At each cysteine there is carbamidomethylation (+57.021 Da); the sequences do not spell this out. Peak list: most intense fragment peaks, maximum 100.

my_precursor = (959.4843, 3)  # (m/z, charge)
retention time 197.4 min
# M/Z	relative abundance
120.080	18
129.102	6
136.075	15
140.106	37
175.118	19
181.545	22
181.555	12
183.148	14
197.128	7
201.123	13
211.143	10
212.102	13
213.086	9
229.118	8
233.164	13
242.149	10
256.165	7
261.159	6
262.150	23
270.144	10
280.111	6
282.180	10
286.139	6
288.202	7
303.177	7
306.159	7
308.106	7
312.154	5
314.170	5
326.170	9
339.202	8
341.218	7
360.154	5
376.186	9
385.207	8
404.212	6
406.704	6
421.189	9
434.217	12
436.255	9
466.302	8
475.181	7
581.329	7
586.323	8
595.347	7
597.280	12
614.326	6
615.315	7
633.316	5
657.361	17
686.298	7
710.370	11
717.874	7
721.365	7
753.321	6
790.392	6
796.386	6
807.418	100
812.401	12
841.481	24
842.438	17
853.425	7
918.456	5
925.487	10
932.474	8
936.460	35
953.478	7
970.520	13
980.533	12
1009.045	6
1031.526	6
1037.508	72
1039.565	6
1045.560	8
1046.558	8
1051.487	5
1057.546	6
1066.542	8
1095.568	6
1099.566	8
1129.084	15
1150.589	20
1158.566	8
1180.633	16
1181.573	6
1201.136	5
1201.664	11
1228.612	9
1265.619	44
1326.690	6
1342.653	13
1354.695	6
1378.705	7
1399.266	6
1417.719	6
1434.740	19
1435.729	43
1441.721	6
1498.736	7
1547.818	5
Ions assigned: y1 +R at 175.118, y2 +Q at 303.177, y3 +M at 434.217, y4 +Y at 597.280, y5 +L at 710.370, y6 +P at 807.418, y6(2+) at 404.212, y7 +E at 936.460, y8 +T at 1037.508, y9 +I at 1150.589, y10 +D at 1265.619, y10(2+) at 633.316, y11 +I at 1378.705, y12 +G at 1435.729, b2 +FI at 261.159, b3 +D at 376.186, b5 +PL at 586.323, b6 +A at 657.361, b7 +K(prop) at 841.481, b8 +E at 970.520, b9 +E at 1099.566, b10 +E at 1228.612, b11 +N at 1342.653, b12 +V at 1441.721, b12(2+) at 721.365, b13 +G at 1498.736, y6-NH3 at 790.392, y7-H2O at 918.456, y12-H2O at 1417.719, a2 at 233.164, precursor-H2O(3+) at 953.478, int. PL-CO at 183.148, int. ID-CO at 201.123, int. PL at 211.143, int. DP at 213.086, int. ID at 229.118, int. AK(prop) at 256.165, int. PLA at 282.180, int. GID at 286.139, int. K(prop)E at 314.170, int. IDP at 326.170, int. AK(prop)E at 385.207, int. PLAK(prop) at 466.302, int. PLAK(prop)E at 595.347, immonium F at 120.080, immonium Y at 136.075
Interpretation: FIDPLAK(prop)EEENVGIDITEPLYMQR
Estimated confidence: 0.90
Chemical formula: C129H202N30O42S
Calculated monoisotopic mass: 2875.4314 Da
Precursor error: -0.1 ppm
Bond coverage: 21 of 23
Observed mass: 2875.431 Da
Order not fixed by the main ion series: F1-I2, P4-L5

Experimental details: Species in the dataset: Escherichia coli and Homo sapiens. Experimental condition: strain: A549; material: cells; treatment: 4% formaldehyde fixation; dose: 1 mM labeling reagent; time: 30 min labeling; medium: Ham's F-12K with 10% FBS. Protease used: trypsin. Peptides were fragmented with HCD and the spectra were recorded on Orbitrap Eclipse.